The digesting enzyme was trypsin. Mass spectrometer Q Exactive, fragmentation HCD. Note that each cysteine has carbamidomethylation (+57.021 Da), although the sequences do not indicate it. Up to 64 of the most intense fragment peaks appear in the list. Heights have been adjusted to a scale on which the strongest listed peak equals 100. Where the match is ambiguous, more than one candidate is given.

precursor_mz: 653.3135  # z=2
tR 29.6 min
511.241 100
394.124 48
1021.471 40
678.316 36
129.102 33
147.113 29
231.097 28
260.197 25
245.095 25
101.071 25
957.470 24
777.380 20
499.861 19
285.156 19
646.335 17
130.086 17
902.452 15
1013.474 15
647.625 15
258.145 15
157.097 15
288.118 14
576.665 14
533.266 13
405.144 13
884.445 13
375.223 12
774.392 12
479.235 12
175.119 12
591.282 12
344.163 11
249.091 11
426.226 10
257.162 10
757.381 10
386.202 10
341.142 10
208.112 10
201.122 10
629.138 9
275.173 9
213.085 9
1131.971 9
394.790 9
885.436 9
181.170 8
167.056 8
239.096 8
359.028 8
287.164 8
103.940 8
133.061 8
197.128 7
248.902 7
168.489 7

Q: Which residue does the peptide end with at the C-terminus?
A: Arginine, written R.

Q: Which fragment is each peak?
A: y9^2 (511.241), y9 (1021.471), y6 (678.316), a2 (129.102), imm(Q) (101.071), y9-CH4SO (957.470), y7 (777.380), b3 (285.156), b2 (157.097), y1 (175.119), y5 (591.282), PM(+15.99)V internal (344.163), a3 (257.162)

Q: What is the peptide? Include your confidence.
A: VGQPM(+15.99)VSSSNQR
Match confidence: very strong, 99%